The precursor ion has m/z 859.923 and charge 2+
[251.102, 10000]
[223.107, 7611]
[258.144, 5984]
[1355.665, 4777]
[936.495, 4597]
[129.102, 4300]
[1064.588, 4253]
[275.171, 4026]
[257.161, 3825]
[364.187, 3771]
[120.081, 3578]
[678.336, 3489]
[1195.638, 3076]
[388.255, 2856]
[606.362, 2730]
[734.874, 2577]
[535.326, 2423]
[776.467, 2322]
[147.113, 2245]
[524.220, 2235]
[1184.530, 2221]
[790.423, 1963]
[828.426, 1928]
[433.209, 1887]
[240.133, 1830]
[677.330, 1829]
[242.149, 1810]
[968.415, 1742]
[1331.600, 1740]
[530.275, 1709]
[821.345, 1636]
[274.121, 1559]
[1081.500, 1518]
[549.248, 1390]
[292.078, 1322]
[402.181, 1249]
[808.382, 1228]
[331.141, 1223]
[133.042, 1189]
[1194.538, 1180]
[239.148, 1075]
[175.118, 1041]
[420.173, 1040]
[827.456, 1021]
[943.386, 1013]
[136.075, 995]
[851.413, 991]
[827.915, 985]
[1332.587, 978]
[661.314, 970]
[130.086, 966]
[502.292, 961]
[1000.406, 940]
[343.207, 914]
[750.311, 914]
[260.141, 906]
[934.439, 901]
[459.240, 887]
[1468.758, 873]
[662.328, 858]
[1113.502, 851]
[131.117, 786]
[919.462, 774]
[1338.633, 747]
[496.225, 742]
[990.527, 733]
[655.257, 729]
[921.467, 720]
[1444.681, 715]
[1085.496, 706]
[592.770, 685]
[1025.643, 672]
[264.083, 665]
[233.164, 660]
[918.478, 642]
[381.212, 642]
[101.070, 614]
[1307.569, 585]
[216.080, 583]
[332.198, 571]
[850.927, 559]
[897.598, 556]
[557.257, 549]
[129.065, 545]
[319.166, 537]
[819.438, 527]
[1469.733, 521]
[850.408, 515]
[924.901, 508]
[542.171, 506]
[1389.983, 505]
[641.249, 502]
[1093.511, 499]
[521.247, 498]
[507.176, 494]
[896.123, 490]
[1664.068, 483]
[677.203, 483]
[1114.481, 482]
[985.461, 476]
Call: SYIC[+57.0215]MKC[+57.0215]GLAFIQK
Est. probability: 99%
Modifications: carbamidomethylation on C4 and carbamidomethylation on C7
Matched intensity: 71%
Bonds covered: 12 of 13
Neutral mass: 1717.831 Da
Order not fixed by the main ion series: S1-Y2
Ions assigned:
  147.113 y1
  275.171 y2
  388.255 y3
  535.326 y4
  606.362 y5
  776.467 y7
  936.495 y8
  1064.588 y9
  1195.638 y10
  1355.665 y11
  678.336 y11^2
  1468.758 y12
  734.874 y12^2
  251.102 b2
  364.187 b3
  524.220 b4
  655.257 b5
  943.386 b7
  1000.406 b8
  1113.502 b9
  557.257 b9^2
  1184.530 b10
  592.770 b10^2
  1331.600 b11
  1444.681 b12
  129.102 y1-H2O
  130.086 y1-NH3
  257.161 y2-H2O
  258.144 y2-NH3
  919.462 y8-NH3
  1338.633 y11-NH3
  223.107 a2
  496.225 a4
  1085.496 a9
  850.927 parent-H2O^2
  851.413 parent-NH3^2
  242.149 int(IQ)
  260.141 int(MK)
  264.083 int(C[+57.0215]M-CO)
  274.121 int(IC[+57.0215])
  292.078 int(C[+57.0215]M)
  331.141 int(C[+57.0215]GL)
  332.198 int(LAF)
  402.181 int(C[+57.0215]GLA)
  420.173 int(C[+57.0215]MK)
  459.240 int(KC[+57.0215]GL)
  101.070 imm Q
  120.081 imm F
  133.042 imm C(cam)
  136.075 imm Y

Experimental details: The sample: run type: standard. Fragmented using HCD. These are synthetic peptides, not a digest.